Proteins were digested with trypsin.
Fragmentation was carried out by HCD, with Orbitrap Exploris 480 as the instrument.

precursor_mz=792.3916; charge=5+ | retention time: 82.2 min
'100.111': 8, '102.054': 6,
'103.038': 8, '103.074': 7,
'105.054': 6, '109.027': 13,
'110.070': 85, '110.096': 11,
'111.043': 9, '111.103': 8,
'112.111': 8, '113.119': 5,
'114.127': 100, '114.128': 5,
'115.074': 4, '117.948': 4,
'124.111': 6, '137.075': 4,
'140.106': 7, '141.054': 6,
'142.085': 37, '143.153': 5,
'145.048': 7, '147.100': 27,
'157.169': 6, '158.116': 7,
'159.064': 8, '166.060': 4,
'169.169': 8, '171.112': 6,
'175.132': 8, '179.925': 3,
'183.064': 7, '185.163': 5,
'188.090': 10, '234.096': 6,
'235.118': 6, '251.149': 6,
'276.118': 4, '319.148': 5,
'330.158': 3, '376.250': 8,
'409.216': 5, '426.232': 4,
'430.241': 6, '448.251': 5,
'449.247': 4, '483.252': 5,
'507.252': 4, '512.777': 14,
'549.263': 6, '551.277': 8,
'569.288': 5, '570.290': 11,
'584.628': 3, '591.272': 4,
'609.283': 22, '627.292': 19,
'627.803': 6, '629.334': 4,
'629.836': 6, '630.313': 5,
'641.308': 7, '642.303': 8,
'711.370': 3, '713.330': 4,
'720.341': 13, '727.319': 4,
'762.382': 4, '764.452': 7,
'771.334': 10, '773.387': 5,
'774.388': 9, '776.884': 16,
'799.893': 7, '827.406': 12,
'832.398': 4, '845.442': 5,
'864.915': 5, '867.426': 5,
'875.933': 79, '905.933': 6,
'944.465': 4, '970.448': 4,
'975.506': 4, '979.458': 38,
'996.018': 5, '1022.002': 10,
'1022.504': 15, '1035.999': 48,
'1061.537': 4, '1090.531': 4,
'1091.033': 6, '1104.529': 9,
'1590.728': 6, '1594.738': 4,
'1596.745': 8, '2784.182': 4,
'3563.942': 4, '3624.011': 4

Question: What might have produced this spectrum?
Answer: [TMTpro]-ALY[Phospho]LQQRPEDETELHPTLNADDQEC[Carbamidomethyl]K[TMTpro]R - almost certain

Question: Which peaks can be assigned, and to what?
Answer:
| m/z | ion |
|---|---|
| 102.054 | Imm-E |
| 110.070 | Imm-H |
| 376.250 | b1 |
| 426.232 | int. PTLN |
| 449.247 | int. LHPT |
| 512.777 | y5 2+ |
| 570.290 | y6 2+ |
| 627.803 | y7 2+ |
| 629.334 | b7 2+ |
| 629.836 | b7 2+ M+1 |
| 720.341 | y9 2+ |
| 776.884 | y10 2+ |
| 799.893 | b10 2+ |
| 827.406 | y11 2+ |
| 845.442 | b4 |
| 867.426 | y12-NH3 2+ |
| 875.933 | y12 2+ |
| 905.933 | b12-H2O 2+ |
| 944.465 | y13 2+ |
| 970.448 | b13-H2O 2+ |
| 979.458 | b13 2+ |
| 1035.999 | b14 2+ |
| 1104.529 | b15 2+ |

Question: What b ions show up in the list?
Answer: b1, b4, b7, b10, b13, b14 and b15.